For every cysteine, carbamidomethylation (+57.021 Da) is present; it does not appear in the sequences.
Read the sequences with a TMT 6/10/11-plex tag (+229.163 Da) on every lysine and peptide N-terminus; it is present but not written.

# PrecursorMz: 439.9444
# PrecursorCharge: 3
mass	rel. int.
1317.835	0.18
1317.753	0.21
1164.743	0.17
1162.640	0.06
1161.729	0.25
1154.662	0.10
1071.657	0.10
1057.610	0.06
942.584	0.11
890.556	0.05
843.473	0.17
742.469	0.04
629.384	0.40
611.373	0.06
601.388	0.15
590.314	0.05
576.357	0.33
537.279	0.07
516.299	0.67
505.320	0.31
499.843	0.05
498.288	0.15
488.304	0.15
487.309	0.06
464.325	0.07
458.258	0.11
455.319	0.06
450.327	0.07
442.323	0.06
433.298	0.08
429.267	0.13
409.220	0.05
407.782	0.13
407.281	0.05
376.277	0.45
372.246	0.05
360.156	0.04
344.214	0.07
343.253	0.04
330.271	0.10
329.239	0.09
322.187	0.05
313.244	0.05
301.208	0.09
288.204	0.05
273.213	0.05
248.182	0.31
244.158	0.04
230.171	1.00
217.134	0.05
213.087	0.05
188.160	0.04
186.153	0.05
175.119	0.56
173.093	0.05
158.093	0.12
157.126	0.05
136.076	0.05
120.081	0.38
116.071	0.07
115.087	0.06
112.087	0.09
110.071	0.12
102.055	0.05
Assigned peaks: immonium E 102.06, tag ion 230.17, y2-H2O++ 244.16, a1 273.21, b1 301.21, b2 372.25, y1 376.28, b3 429.27, y2-H2O 487.31, a4 488.30, b4-H2O 498.29, y2 505.32, b4 516.30, y3 576.36, a5 601.39, b5-H2O 611.37, b5 629.38, b6 742.47
Leading candidate: AAGSLLAEK
Est. probability: 99%
Close rivals: none close
Modifications: only the fixed ones
Calculated monoisotopic mass: 1316.8069 Da
Explained intensity: 46%
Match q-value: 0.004
Protein's organism: Homo sapiens
Stretches of unproven order: none

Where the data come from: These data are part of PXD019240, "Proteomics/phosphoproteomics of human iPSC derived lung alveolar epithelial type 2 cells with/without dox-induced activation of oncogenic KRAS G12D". Species sampled: Homo sapiens. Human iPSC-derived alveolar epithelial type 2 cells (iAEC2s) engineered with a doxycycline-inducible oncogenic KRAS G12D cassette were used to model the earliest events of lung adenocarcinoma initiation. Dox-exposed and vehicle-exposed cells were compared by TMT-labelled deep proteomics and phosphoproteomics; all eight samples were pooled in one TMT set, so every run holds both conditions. Conditions of this sample: strain: iPSC line with NKX2-1 GFP and SFTPC tdTomato reporters; material: iPSC-derived alveolar epithelial type 2 cells; genotype: doxycycline-inducible KRAS G12D in AAVS1; extract: whole proteome; tmt mix: doxycycline vs vehicle. Enzyme used for proteolysis: trypsin. Source instrument: Q Exactive HF-X. Note that fragments of known charge are reported as if singly charged.